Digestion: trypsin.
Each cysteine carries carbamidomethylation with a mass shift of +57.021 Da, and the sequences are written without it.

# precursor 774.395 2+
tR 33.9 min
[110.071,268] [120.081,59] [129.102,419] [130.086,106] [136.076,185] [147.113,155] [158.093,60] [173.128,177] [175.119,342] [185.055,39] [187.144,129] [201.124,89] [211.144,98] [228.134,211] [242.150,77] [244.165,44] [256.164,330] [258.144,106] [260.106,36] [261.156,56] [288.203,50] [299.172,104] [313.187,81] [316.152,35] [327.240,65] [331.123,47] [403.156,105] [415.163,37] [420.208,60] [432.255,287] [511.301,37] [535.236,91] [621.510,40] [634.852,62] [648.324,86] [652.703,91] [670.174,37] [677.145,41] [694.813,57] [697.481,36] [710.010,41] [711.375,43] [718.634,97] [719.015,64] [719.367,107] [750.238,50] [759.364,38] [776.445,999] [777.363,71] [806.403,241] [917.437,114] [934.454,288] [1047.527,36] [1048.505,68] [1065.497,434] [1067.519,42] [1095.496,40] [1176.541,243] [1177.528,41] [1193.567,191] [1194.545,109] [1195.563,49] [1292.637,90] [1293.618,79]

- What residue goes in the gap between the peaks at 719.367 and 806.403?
  The step is 87.036; serine (S) has residue mass 87.032 and matches it.

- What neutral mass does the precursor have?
  Subtract 1.00728 from the m/z and multiply the result by 2: 1546.775 Da.

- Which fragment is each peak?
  [(175.119, "y1+"), (432.255, "y3+"), (719.367, "y6+"), (806.403, "y7+"), (934.454, "y8+"), (1065.497, "y9+"), (1193.567, "y10+"), (1292.637, "y11+"), (256.164, "b3+"), (158.093, "y1-NH3+"), (917.437, "y8-NH3+"), (1176.541, "y10-NH3+"), (129.102, "a2+")]

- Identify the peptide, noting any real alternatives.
  VGVVQMQSTADKER
Match confidence: 99%

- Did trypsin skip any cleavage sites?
  1 missed: after K12.